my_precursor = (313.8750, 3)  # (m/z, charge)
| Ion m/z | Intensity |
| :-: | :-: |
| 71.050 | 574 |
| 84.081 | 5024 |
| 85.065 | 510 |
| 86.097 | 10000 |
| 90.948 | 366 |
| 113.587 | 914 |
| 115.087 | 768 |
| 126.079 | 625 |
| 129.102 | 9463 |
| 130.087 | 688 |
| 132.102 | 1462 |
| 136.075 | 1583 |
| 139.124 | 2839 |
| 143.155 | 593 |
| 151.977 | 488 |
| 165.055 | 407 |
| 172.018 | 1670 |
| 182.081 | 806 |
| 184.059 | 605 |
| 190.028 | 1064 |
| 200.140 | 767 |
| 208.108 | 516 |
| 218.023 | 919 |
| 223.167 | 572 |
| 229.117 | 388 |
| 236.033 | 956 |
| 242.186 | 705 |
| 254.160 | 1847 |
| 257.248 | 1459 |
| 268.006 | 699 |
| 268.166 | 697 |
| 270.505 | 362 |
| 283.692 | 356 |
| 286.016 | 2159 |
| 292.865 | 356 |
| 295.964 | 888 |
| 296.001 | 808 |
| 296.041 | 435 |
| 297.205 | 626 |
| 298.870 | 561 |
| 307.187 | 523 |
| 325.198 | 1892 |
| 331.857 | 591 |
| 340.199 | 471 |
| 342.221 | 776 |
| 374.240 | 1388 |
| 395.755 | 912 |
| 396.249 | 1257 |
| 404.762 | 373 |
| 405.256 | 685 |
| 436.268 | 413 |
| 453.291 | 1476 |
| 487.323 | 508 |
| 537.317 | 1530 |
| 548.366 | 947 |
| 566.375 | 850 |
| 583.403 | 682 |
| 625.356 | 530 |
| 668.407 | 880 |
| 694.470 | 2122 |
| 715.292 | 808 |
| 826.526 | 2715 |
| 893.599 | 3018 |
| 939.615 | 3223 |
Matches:
- RPAKLKNL, probability 99%
Formula: C42H78N14O10
Calculated monoisotopic mass: 938.6025 Da
Precursor error: +0.7 ppm
Share of listed intensity explained: 42%
Cleavages seen: 6 of 7
Taxon: Homo sapiens
Precursor neutral mass: 938.603 Da
Peaks accounted for:
132.102,y1 +L
374.240,y3 +KN
487.323,y4 +L
254.160,b2 +RP
325.198,b3 +A
453.291,b4 +K
566.375,b5 +L
283.692,b5^2+
694.470,b6 +K
404.762,b7^2+ +N
229.117,y2-NH3
307.187,b3-H2O
436.268,b4-NH3
548.366,b5-H2O
395.755,b7-H2O^2+
396.249,b7-NH3^2+
297.205,a3
939.615,p
84.081,immonium K-NH3
86.097,immonium L/I

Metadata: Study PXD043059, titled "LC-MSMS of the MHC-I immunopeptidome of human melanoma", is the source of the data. Sample: Homo sapiens. No enzymatic digestion preceded the measurement of these peptides. Tandem mass spectra were obtained on orbitrap.